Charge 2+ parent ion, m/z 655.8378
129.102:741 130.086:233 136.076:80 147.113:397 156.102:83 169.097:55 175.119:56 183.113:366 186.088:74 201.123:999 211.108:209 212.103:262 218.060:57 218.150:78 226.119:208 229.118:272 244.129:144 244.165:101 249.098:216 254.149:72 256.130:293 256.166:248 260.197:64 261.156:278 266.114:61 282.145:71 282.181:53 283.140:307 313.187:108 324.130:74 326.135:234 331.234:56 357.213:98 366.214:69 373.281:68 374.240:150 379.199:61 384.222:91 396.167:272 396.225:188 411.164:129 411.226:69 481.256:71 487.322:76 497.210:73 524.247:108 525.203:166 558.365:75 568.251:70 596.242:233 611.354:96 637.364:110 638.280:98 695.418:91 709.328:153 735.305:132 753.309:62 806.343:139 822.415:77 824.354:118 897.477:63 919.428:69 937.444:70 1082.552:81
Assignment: EVANSDHAILNK
Est. probability: 99%
Elemental formula: C55H91N17O20
Precursor error: -1.2 ppm
Share of listed intensity explained: 48%
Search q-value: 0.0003
From protein: Transcriptional regulator, putative (TDE_2367, Q73K55)
Position in protein: 104-115
Organism: Treponema denticola
Measured neutral mass: 1309.661 Da
Assignments: [(129.102, "y1-H2O"), (130.086, "y1-NH3"), (147.113, "y1"), (201.123, "a2"), (211.108, "b2-H2O"), (229.118, "b2"), (244.129, "y2-NH3"), (261.156, "y2"), (282.145, "b3-H2O"), (324.130, "internal DHA"), (357.213, "y3-NH3"), (374.240, "y3"), (411.164, "internal SDHA"), (487.322, "y4"), (558.365, "y5"), (695.418, "y6"), (735.305, "b7-H2O"), (753.309, "b7"), (806.343, "b8-H2O"), (824.354, "b8"), (897.477, "y8"), (919.428, "b9-H2O"), (937.444, "b9"), (1082.552, "y10")]

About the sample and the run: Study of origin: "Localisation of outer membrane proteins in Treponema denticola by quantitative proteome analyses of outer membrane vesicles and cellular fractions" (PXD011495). The origin of the sample is Treponema denticola ATCC 35405. The digest was prepared with trypsin. Recorded with HCD fragmentation (instrument: Q Exactive).